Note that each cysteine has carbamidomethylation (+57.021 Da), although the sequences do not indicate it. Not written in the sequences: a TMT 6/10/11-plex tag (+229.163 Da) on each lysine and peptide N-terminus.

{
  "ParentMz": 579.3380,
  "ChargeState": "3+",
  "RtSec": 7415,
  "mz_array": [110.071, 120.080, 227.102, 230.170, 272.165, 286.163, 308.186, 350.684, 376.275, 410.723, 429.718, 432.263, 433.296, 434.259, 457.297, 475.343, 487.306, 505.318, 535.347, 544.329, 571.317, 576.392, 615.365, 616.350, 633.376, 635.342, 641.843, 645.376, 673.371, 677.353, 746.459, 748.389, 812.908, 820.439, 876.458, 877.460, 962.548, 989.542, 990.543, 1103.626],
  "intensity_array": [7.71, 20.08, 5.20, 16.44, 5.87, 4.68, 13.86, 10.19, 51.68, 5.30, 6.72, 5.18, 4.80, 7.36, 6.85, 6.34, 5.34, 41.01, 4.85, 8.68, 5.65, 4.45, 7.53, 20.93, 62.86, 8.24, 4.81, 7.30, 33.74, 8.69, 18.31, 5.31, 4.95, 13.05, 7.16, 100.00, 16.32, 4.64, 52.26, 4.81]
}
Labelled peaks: 376.28 (y1 +K), 505.32 (y2 +E), 633.38 (y3 +Q), 746.46 (y4 +I), 457.30 (b2 +NL), 544.33 (b3 +S), 673.37 (b4 +E), 820.44 (b5 +F), 877.46 (b6 +G), 990.54 (b7 +L), 1103.63 (b8 +I), 487.31 (y2-H2O), 615.37 (y3-H2O), 616.35 (y3-NH3), 308.19 (y3-H2O 2+), 645.38 (a4), 962.55 (a7), 120.08 (imm. F), 230.17 (intact tag)
Top candidate: NLSEFGLIQEK
Assignment confidence: 0.99
Theoretical neutral mass: 1734.9922 Da; Matched intensity: 80%; Bond coverage: 9 of 10; From protein: Acyl-CoA dehydrogenase family member 9 (ACAD9, A0ABI7WV24); Order not shown by the fragments: N1-L2

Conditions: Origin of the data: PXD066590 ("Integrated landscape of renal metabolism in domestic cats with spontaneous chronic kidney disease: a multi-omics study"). Organism(s): Felis catus. Experimental condition: material: kidney medulla. The proteins were cleaved with trypsin. What were the spectra measured on? Orbitrap Fusion Lumos.